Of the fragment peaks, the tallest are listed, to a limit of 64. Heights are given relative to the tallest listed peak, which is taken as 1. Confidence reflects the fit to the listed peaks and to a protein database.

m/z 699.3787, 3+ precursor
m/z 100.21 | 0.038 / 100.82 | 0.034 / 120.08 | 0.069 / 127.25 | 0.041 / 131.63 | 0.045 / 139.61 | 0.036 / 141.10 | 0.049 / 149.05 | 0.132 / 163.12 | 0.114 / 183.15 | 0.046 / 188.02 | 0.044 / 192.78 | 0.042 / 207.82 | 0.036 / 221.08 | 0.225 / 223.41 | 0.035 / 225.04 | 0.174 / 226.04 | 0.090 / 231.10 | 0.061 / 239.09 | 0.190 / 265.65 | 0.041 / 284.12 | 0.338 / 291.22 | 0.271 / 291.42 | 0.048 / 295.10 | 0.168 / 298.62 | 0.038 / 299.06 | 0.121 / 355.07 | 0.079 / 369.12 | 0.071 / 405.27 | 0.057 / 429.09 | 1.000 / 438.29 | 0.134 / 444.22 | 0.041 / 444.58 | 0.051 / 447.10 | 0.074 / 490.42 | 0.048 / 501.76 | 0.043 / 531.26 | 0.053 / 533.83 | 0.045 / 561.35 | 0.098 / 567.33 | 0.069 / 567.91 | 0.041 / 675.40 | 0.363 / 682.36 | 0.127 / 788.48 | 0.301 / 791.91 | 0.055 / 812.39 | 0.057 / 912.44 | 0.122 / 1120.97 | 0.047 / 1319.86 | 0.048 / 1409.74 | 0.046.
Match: [iTRAQ4plex]-LFVGNLPADITEDEFK[iTRAQ4plex]
Confidence: very high
Modifications: an iTRAQ 4-plex tag on the N-terminus and an iTRAQ 4-plex tag on K16; Matched intensity: 35%; Cleavages seen: 9 of 15; Measured neutral mass: 2095.114 Da
Marked peaks:
m/z 100.21 | 0.038 [?] / 100.82 | 0.034 [?] / 120.08 | 0.069 [imm. F] / 127.25 | 0.041 [?] / 131.63 | 0.045 [?] / 139.61 | 0.036 [?] / 141.10 | 0.049 [?] / 149.05 | 0.132 [?] / 163.12 | 0.114 [?] / 183.15 | 0.046 [?] / 188.02 | 0.044 [?] / 192.78 | 0.042 [?] / 207.82 | 0.036 [?] / 221.08 | 0.225 [?] / 223.41 | 0.035 [?] / 225.04 | 0.174 [?] / 226.04 | 0.090 [?] / 231.10 | 0.061 [?] / 239.09 | 0.190 [?] / 265.65 | 0.041 [?] / 284.12 | 0.338 [internal PAD] / 291.22 | 0.271 [y1+] / 291.42 | 0.048 [?] / 295.10 | 0.168 [?] / 298.62 | 0.038 [?] / 299.06 | 0.121 [?] / 355.07 | 0.079 [?] / 369.12 | 0.071 [?] / 405.27 | 0.057 [b2+] / 429.09 | 1.000 [?] / 438.29 | 0.134 [y2+] / 444.22 | 0.041 [?] / 444.58 | 0.051 [?] / 447.10 | 0.074 [?] / 490.42 | 0.048 [?] / 501.76 | 0.043 [?] / 531.26 | 0.053 [?] / 533.83 | 0.045 [?] / 561.35 | 0.098 [b4+] / 567.33 | 0.069 [y3+] / 567.91 | 0.041 [?] / 675.40 | 0.363 [b5+] / 682.36 | 0.127 [y4+] / 788.48 | 0.301 [b6+] / 791.91 | 0.055 [?] / 812.39 | 0.057 [?] / 912.44 | 0.122 [y6+] / 1120.97 | 0.047 [?] / 1319.86 | 0.048 [?] / 1409.74 | 0.046 [?].

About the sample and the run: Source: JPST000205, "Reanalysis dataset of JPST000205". Source species: Homo sapiens. Conditions of this sample: strain: HCT116; material: cells; health: colorectal cancer; itraq mix: metastatic clone (116, 117) vs non-metastatic parent clone (114, 115). Enzyme: trypsin. Note that the instrument was LTQ Orbitrap Velos.